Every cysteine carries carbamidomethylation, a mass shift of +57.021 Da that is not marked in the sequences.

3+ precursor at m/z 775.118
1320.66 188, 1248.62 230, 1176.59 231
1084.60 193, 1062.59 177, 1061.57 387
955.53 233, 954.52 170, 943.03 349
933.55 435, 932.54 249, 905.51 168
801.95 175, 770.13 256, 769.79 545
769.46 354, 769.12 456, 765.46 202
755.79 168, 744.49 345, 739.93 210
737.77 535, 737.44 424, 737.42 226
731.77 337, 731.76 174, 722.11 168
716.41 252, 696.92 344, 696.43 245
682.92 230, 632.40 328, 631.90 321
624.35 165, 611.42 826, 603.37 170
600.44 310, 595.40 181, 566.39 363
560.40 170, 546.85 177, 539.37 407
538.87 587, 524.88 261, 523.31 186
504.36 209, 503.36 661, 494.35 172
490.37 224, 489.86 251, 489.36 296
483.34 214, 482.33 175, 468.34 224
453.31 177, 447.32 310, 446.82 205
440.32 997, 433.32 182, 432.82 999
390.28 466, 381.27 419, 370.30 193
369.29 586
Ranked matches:
1. RIVAPGKGILAADESTGSIAKRL [0.99]
Modifications: none | Chemical formula: C101H179N31O31 | Bonds covered: 16 of 22 | Precursor neutral mass: 2322.332 Da | Termini: one end was not made by the enzyme
Fragment matches: 440.32 = b4+, 503.36 = b10++, 538.87 = b11++, 369.29 = b3+, 390.28 = b8++, 769.12 = p-H2O+++, 1061.57 = y10+, 943.03 = y19++, 744.49 = y7+, 731.77 = b22+++, 631.90 = b13++, 600.44 = y5+, 716.41 = y14++, 932.54 = y9+, 696.43 = b14++, 1176.59 = y11+, 739.93 = b15++, 446.82 = b9++, 370.30 = b3+ isotope, 1084.60 = y22++, 1062.59 = y10+ isotope, 801.95 = y16++, 954.52 = b20++, 624.35 = y12++

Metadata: The sample was prepared from Homo sapiens. The digest was prepared with chymotrypsin. Mass spectrometer: timsTOF Pro 2. Fragment masses are of low resolution, good to about 0.5 m/z.